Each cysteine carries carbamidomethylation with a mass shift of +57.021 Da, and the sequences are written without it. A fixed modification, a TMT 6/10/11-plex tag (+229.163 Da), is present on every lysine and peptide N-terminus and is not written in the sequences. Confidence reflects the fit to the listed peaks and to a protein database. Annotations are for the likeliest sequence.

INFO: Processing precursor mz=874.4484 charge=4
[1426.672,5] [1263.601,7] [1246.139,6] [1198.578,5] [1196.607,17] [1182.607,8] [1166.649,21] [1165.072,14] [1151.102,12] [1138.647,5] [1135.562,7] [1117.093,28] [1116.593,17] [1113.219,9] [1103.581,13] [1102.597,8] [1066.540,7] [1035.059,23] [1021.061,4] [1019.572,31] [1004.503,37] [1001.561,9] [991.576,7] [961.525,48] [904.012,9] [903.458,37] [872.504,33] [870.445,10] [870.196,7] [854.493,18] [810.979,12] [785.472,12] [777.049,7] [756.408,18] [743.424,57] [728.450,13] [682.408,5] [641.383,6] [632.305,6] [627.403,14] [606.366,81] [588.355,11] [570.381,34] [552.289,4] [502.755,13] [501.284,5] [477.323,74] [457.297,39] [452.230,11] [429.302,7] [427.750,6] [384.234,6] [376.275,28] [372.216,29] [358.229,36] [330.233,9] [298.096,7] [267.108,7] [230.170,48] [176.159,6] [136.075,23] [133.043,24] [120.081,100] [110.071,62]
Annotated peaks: 376.275 (y1) | 477.323 (y2) | 606.366 (y3) | 743.424 (y4) | 372.216 (y4 2+) | 903.458 (y5) | 452.230 (y5 2+) | 1004.503 (y6) | 502.755 (y6 2+) | 1103.581 (y7) | 552.289 (y7 2+) | 1263.601 (y8) | 632.305 (y8 2+) | 1426.672 (y9) | 1165.072 (y15 2+) | 777.049 (y15 3+) | 358.229 (b1) | 457.297 (b2) | 570.381 (b3) | 627.403 (b4) | 728.450 (b5) | 785.472 (b6) | 872.504 (b7) | 1019.572 (b8) | 1166.649 (b9) | 810.979 (b11 2+) | 904.012 (b13 2+) | 961.525 (b14 2+) | 1035.059 (b15 2+) | 1116.593 (b16 2+) | 1196.607 (b17 2+) | 1246.139 (b18 2+) | 588.355 (y3-H2O) | 854.493 (b7-H2O) | 1001.561 (b8-H2O) | 330.233 (a1) | 429.302 (a2) | 991.576 (a8) | 1138.647 (a9) | 870.196 (prec-NH3 4+) | 267.108 (int(HE)) | 298.096 (int(CH)) | 641.383 (int(PKGE)) | 756.408 (int(PKGED)) | 110.071 (imm(H)) | 120.081 (imm(F)) | 133.043 (imm(C(cam))) | 136.075 (imm(Y)) | 230.170 (cleaved tag) | 870.445 (prec-NH3 4+ M+1) | 1117.093 (b16 2+ M+1)
Candidate peptides:
1. QVIGTGSFFPKGEDFYCVTCHETK (firm, 99%)
PTMs: only the fixed ones
Chemical formula: C149[13C]12H243N34[15N]3O45S2
Calculated monoisotopic mass: 3493.7619 Da
Error: +0.7 ppm
Intensity explained: 93%
Bond coverage: 21 of 23
Taxon: Mus musculus
Precursor neutral mass: 3493.764 Da

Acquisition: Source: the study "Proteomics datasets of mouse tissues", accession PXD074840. The sample was prepared from Mus musculus. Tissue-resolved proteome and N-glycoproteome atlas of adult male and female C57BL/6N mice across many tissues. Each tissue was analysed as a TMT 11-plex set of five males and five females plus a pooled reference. Experimental condition: strain: C57BL/6N; sex: male and female mixed in TMT set. The digesting enzyme was trypsin. Recorded with HCD fragmentation (instrument: Orbitrap Exploris 240).